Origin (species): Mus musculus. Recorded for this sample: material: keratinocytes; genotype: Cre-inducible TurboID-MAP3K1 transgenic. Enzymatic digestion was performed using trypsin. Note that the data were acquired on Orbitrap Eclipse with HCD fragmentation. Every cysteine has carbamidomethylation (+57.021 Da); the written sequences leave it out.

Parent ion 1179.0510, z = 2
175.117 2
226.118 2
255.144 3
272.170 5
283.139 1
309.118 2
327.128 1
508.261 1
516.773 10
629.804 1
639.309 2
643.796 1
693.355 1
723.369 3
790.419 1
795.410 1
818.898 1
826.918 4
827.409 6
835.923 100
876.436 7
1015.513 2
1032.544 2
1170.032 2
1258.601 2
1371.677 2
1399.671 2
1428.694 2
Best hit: (-17.03)-QSQSTGDPQGLQDRPSCFIPR [90%]
Mods: cyclisation to pyroglutamate on the N-terminus; Calculated mass: 2356.0866 Da; Mass error: +0.4 ppm; Intensity explained: 89%; Protein match: Protein Shroom2 (Shroom2, A2ALU4); Location: 257-277; Taxon: Mus musculus; Precursor neutral mass: 2356.087 Da; Stretches of unproven order: Q1-Q3, S4-D7, P8-Q9, G10-D13, P15-I19
Fragment ions: 175.117 y1, 226.118 internal PQ, 255.144 y2-NH3, 272.170 y2, 283.139 internal PQG, 309.118 b3-H2O, 327.128 b3, 629.804 y10-NH3++, 639.309 internal PQGLQD, 723.369 y12++, 826.918 y14-H2O++, 827.409 y14-NH3++, 835.923 y14++, 876.436 y7, 1015.513 y8-NH3, 1032.544 y8, 1170.032 precursor-H2O++, 1258.601 y10-NH3, 1371.677 y11-NH3, 1428.694 y12-NH3